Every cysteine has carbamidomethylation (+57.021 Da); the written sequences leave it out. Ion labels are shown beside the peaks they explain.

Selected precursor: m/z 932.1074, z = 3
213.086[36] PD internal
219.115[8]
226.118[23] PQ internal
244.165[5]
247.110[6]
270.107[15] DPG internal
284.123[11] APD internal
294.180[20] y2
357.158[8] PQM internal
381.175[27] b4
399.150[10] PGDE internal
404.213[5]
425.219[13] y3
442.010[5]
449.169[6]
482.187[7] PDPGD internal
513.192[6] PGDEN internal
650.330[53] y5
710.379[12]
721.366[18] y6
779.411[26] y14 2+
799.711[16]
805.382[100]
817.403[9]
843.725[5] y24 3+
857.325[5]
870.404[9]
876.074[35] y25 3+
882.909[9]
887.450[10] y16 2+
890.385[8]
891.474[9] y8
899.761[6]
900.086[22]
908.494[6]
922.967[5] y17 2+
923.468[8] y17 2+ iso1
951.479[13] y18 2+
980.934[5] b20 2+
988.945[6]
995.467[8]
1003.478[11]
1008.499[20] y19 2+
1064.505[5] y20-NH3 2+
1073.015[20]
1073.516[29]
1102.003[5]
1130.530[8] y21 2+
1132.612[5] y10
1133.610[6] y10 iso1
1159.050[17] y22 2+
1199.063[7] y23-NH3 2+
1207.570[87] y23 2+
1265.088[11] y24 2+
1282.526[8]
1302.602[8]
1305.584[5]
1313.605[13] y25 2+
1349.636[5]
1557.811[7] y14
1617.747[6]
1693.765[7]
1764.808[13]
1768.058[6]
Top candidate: PAPDPGDENGASEPRGDQIGIAPQMFK
Confidence in the match: 99%
Next best: n/a
Calculated monoisotopic mass: 2793.3028 Da | Matched intensity: 60% | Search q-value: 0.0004 | From protein: Ubiquitin carboxyl-terminal hydrolase (USP5, A0A671YHY2) | Measured neutral mass: 2793.300 Da | Order not shown by the fragments: P1-A2, D7-E8, S12-E13, P14-D17, Q18-I19, P23-Q24, F26-K27

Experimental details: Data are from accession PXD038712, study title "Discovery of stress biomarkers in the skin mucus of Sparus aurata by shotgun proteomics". The sample analysed here came from Sparus aurata. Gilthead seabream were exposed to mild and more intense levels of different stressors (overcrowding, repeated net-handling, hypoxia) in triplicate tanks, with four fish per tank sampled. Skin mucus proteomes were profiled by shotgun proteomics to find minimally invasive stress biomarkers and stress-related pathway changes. Experimental condition: material: skin mucus; treatment: hypoxia. Protein cleavage by trypsin. The instrument was Q Exactive.